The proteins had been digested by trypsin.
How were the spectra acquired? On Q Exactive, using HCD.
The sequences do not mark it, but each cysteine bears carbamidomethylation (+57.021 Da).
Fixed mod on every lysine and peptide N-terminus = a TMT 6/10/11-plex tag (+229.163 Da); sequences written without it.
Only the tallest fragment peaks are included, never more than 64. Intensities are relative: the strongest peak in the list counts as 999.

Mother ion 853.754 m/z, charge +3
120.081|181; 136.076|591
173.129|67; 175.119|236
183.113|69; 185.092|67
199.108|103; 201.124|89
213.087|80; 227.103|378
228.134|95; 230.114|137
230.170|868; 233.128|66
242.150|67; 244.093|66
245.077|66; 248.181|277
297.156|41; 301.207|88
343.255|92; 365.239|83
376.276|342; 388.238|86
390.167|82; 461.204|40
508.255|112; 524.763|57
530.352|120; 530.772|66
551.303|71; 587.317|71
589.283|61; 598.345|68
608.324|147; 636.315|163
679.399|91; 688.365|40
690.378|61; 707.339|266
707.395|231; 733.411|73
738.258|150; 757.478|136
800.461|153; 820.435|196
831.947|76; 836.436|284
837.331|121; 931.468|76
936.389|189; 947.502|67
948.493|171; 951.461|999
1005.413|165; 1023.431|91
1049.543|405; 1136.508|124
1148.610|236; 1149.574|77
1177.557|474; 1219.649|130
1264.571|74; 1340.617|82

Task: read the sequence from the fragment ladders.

Precursor at m/z 853.754 and 3+, hence neutral mass 2558.240 Da.

The y-ion series, read from the C-terminus, with a start of 19.018 (water plus a proton):
y1 175.119: +156.101 = R
y 508.255: +333.136 = perhaps F + W (order unknown)
y 636.315: +128.060 = Q
y 820.435: +184.120 = perhaps A + L/I (order unknown)
y 948.493: +128.058 = Q
y 1049.543: +101.050 = T
y 1148.610: +99.067 = V
y 1219.649: +71.039 = A
End of the y ladder to MH+: 1339.60 = an unread stretch

The b-ion series, read from the N-terminus, with a start of 1.007 (one proton):
b1 301.207: +300.200 = A with the terminal +229.16
b2 388.238: +87.031 = S
b3 551.303: +163.065 = Y
b4 608.324: +57.021 = G
b5 707.395: +99.071 = V
b6 836.436: +129.041 = E
b7 951.461: +115.025 = D
b9 1177.557: +226.096 = perhaps E + P (order unknown)
b10 1340.617: +163.060 = Y

These singly charged ions give only part of the sequence: ASYGVED[gap 226.096]YAVTQ[gap 184.120]Q[gap 333.136]R.

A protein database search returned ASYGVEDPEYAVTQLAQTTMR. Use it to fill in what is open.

PE accounts for the 226.096 gap (calc. 226.095).
LA accounts for the 184.120 gap (calc. 184.121).
TTM accounts for the 333.136 gap (calc. 333.136).
Peptide mass: 2558.253 Da (calculated).

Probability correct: 0.99
Explained peaks:
136.076 immonium Y
173.129 int. VT-CO
175.119 y1
183.113 int. VT-H2O
185.092 int. DP-CO
199.108 int. PE-CO
201.124 int. VT
213.087 int. DP
227.103 int. PE
230.114 int. TQ
230.170 tag ion
242.150 int. QL
245.077 int. ED
301.207 b1
388.238 b2
390.167 int. PEY
461.204 int. PEYA
508.255 y4
551.303 b3
608.324 b4
636.315 y5
679.399 a5
707.395 b5
820.435 y7
836.436 b6
931.468 y8-NH3
948.493 y8
951.461 b7
1049.543 y9
1148.610 y10
1177.557 b9
1219.649 y11
1340.617 b10